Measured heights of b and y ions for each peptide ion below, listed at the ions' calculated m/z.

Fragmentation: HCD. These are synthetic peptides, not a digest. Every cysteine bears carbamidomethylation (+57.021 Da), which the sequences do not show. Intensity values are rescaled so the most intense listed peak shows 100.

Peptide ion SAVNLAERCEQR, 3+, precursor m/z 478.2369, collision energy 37
159.076 33 b2
175.119 20 y1
258.145 4 b3
303.178 39 y2
372.188 1 b4
374.680 17 y5^2+
432.220 3 y3
439.201 7 y6^2+
474.719 27 y7^2+
485.272 1 b5
501.245 1 b9^2+
531.261 33 y8^2+
588.283 100 y9^2+
592.251 12 y4
629.796 4 b11^2+
637.817 86 y10^2+
673.336 12 y11^2+
748.352 1 y5
877.394 1 y6
948.432 1 y7

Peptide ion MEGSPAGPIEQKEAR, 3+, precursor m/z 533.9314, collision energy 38
175.119 18 y1
246.156 53 y2
261.090 60 b2
316.180 1 y5^2+
318.112 25 b3
375.199 19 y3
380.701 3 y6^2+
405.144 4 b4
437.243 5 y7^2+
485.769 49 y8^2+
503.294 24 y4
514.280 96 y9^2+
549.799 40 y10^2+
598.325 100 y11^2+
630.255 2 b7
631.352 44 y5
641.841 9 y12^2+
670.352 7 y13^2+
734.873 5 y14^2+
760.395 70 y6
873.479 22 y7
970.532 61 y8
1027.553 85 y9
1098.590 45 y10
1195.643 11 y11

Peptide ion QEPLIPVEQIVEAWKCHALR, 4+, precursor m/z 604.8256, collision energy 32
175.119 12 y1
258.108 42 b2
288.203 8 y2
355.161 8 b3
359.240 7 y3
392.716 8 y6^2+
461.584 6 y11^3+
468.245 27 b4
485.756 14 y7^2+
496.299 17 y4
521.274 34 y8^2+
581.329 82 b5
585.795 41 y9^2+
612.658 92 y15^3+
635.330 100 y10^2+
650.352 8 y16^3+
656.330 30 y5
691.872 60 y11^2+
755.901 51 y12^2+
777.451 15 b7
784.425 31 y6
820.422 98 y13^2+
869.956 28 y14^2+
918.483 88 y15^2+
970.504 19 y7
1041.541 22 y8
1170.584 15 y9
1269.652 14 y10

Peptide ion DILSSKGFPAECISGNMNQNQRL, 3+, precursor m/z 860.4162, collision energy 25
229.118 62 b2
288.203 30 y2
342.202 24 b3
530.305 30 y4
581.275 51 y10^2+
653.311 46 b12^2+
658.363 48 y5
753.369 27 b14^2+
772.406 70 y6
848.451 100 b8
866.399 39 y15^2+
903.447 33 y7
904.421 29 b17^2+
1025.472 26 b19^2+
1074.511 61 y9
1119.523 29 y20^2+
1145.584 40 b11
1146.523 22 b21^2+
1161.543 97 y10
1305.614 23 b12

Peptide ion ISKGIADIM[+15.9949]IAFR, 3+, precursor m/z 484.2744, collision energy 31
175.119 15 y1
201.123 9 b2
253.658 2 y4^2+
285.684 1 b6^2+
322.187 19 y2
327.176 8 y5^2+
329.218 2 b3
343.198 8 b7^2+
383.718 7 y6^2+
386.240 9 b4
393.224 76 y3
399.740 5 b8^2+
473.257 4 b9^2+
476.750 1 y8^2+
499.324 7 b5
506.309 100 y4
529.799 10 b10^2+
533.292 1 y9^2+
570.361 6 b6
625.850 3 y11^2+
653.344 36 y5
669.366 6 y12^2+
685.388 46 b7
766.428 3 y6
798.472 16 b8
945.507 5 b9
952.492 3 y8
1058.591 3 b10
1065.576 1 y9
1122.598 2 y10

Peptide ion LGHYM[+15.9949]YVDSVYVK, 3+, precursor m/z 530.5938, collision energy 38
147.113 98 y1
171.113 4 b2
236.121 1 b4^2+
246.181 92 y2
298.176 1 y5^2+
308.172 73 b3
309.639 23 b5^2+
391.171 4 b6^2+
409.245 100 y3
471.235 43 b4
498.218 1 b8^2+
508.313 19 y4
595.345 35 y5
618.270 85 b5
710.372 85 y6
781.334 39 b6
809.440 9 y7
880.402 2 b7
972.504 2 y8
995.429 1 b8
1082.461 2 b9
1181.530 1 b10

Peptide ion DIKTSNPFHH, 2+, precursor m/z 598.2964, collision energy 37
156.077 100 y1
229.118 3 b2
293.136 15 y2
357.213 2 b3
440.204 1 y3
458.261 4 b4
484.241 11 y8^2+
537.257 21 y4
540.783 3 y9^2+
545.293 2 b5
651.300 4 y5
659.336 5 b6
738.332 10 y6
839.379 24 y7
903.457 2 b8
967.474 9 y8
1040.516 2 b9

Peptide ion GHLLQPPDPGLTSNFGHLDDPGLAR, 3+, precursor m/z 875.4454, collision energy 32
175.119 5 y1
195.088 39 b2
246.156 1 y2
308.172 55 b3
421.256 19 b4
497.259 1 y9^2+
513.314 100 y5
525.770 1 y10^2+
549.314 24 b5
628.341 9 y6
699.842 1 y13^2+
743.368 3 y7
750.365 1 y14^2+
856.452 5 y8
858.447 1 b8
883.945 25 y17^2+
884.942 4 b17^2+
941.458 1 y18^2+
989.984 6 y19^2+
993.511 3 y9
1038.511 63 y20^2+
1050.533 6 y10
1197.601 3 y11
1311.644 3 y12
1398.676 3 y13
1499.724 4 y14
1766.882 5 y17

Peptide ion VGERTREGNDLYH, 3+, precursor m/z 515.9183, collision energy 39
156.077 70 y1
157.097 2 b2
286.140 1 b3
319.140 6 y2
350.198 2 b6^2+
414.720 1 b7^2+
432.224 1 y3
442.241 1 b4
443.230 1 b8^2+
500.252 4 b9^2+
543.289 1 b5
547.251 1 y4
552.757 1 y9^2+
557.765 100 b10^2+
614.307 10 b11^2+
661.294 1 y5
695.839 4 b12^2+
723.840 1 y12^2+
1114.524 1 b10
1227.608 1 b11

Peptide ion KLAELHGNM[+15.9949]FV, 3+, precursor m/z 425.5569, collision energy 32
118.086 15 y1
242.186 3 b2
265.155 4 y2
346.708 7 b6^2+
375.219 14 b7^2+
432.240 100 b8^2+
442.266 3 b4
505.758 12 b9^2+
555.350 5 b5
692.409 4 b6
749.430 1 b7
863.473 5 b8

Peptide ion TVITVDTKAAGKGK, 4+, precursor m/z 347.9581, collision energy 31
147.113 25 y1
201.123 87 b2
204.134 41 y2
230.648 3 y5^2+
254.161 15 y8^3+
266.166 4 y6^2+
314.207 5 b3
330.214 19 y7^2+
332.229 7 y3
380.737 43 y8^2+
389.251 40 y4
415.255 5 b4
429.750 13 b8^2+
438.251 58 y9^2+
460.288 45 y5
487.785 40 y10^2+
529.298 14 b11^2+
531.325 100 y6
538.309 66 y11^2+
594.851 3 y12^2+
659.420 26 y7
760.468 23 y8
858.493 4 b8
875.495 47 y9
974.563 2 y10

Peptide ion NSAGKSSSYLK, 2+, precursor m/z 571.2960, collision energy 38
147.113 100 y1
202.082 73 b2
260.197 48 y2
273.119 22 b3
330.141 8 b4
406.729 10 y7^2+
423.260 13 y3
435.240 21 y8^2+
458.236 6 b5
470.759 26 y9^2+
514.275 38 y10^2+
545.268 7 b6
597.324 20 y5
684.356 86 y6
719.332 11 b8
812.451 17 y7
869.473 73 y8
940.510 44 y9
1027.542 8 y10